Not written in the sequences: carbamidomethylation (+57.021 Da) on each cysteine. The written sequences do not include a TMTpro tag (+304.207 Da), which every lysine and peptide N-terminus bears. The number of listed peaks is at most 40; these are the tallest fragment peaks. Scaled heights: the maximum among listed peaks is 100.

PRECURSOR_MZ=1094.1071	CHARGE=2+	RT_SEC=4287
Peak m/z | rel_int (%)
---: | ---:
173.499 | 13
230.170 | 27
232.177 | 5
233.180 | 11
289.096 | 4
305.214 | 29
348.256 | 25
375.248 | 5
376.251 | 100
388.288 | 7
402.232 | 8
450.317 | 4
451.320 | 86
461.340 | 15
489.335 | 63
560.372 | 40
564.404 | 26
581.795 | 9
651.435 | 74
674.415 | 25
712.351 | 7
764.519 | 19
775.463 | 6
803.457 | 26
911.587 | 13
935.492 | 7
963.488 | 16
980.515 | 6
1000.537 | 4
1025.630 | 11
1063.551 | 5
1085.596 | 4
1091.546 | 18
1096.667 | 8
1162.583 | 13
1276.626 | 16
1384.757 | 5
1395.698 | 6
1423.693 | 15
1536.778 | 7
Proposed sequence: AIANECQANFISIK
Reliability: very strong, 99%
Competing matches: none in contention
Mods: only the fixed ones
Share of listed intensity explained: 87%
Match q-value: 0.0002
Precursor neutral mass: 2186.200 Da
Residues whose order the peaks leave open: none
Interpreted peaks:
  376.251 b(1)
  451.320 y(1)
  651.435 y(3)
  489.335 b(2)
  560.372 b(3)
  305.214 intact tag
  564.404 y(2)
  803.457 b(5)
  348.256 a(1)
  674.415 b(4)
  764.519 y(4)
  1091.546 b(7)
  1276.626 b(9)
  963.488 b(6)
  1423.693 b(10)
  461.340 a(2)
  911.587 y(5)
  1162.583 b(8)
  1025.630 y(6)
  1096.667 y(7)
  935.492 a(6)
  1536.778 b(11)
  775.463 a(5)
  1395.698 a(10)
  1063.551 a(7)
  1384.757 y(9)
  289.096 internal CQ
  1085.596 parent-NH3 2+

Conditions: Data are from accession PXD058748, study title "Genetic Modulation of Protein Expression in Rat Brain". In terms of species, the sample is from Rattus norvegicus. Experimental condition: material: whole brain. Peptides were produced with trypsin as the protease. Recorded with HCD fragmentation (instrument: Orbitrap Fusion).